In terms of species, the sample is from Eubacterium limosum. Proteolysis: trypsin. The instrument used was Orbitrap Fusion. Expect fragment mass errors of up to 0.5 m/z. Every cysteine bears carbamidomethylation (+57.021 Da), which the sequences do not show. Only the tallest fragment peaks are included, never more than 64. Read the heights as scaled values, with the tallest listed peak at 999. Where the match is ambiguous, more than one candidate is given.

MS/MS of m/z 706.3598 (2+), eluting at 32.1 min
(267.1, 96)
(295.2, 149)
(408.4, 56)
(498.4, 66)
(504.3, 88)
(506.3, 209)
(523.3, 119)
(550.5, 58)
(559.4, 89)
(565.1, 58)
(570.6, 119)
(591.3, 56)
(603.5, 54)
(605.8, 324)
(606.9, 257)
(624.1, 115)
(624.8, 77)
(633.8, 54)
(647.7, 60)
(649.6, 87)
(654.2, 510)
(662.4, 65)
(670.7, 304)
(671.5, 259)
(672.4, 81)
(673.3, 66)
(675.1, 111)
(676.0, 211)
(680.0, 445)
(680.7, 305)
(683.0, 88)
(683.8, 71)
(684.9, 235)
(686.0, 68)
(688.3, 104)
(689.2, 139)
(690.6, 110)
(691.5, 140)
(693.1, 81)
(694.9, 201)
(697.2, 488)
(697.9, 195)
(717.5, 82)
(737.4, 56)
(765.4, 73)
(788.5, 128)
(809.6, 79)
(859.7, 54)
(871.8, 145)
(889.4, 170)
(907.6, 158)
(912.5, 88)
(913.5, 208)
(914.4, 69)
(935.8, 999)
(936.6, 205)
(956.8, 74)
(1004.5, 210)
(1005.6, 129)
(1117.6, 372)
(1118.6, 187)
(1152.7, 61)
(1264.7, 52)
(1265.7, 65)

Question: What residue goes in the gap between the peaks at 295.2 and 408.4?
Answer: The gap comes to 113.2. The residue that fits is leucine or isoleucine (L/I), residue mass 113.1.

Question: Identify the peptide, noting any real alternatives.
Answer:
1. FFLDTANVEDIK [0.99]

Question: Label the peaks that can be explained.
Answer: y(4)+ (504.3); y(5)+ +V (603.5); y(6)+ +N (717.5); y(7)+ +A (788.5); y(8)+ +T (889.4); y(9)+ +D (1004.5); y(10)+ +L (1117.6); y(10)++ (559.4); y(11)+ +F (1264.7); b(2)+ +FF (295.2); b(3)+ +L (408.4); b(4)+ +D (523.3); b(7)+ +TAN (809.6); b(11)+ (1265.7); b(4)-NH3+ (506.3); a(2)+ (267.1); precursor-H2O++ (697.2); y(9)+ 13C (1005.6); y(10)+ 13C (1118.6)